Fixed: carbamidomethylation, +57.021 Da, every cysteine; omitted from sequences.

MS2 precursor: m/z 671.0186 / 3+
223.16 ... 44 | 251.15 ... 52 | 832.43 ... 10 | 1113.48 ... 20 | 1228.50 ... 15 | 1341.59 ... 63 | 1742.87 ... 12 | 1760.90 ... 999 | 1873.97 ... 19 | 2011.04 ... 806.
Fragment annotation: no ion series assigned
Putative peptide: unknown
Measured neutral mass: 2010.034 Da

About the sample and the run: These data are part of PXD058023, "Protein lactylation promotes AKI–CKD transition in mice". Sample: Mus musculus. The sample: material: kidney. enzyme=trypsin. Data acquired on timsTOF Pro. Note that fragments of known charge are reported as if singly charged.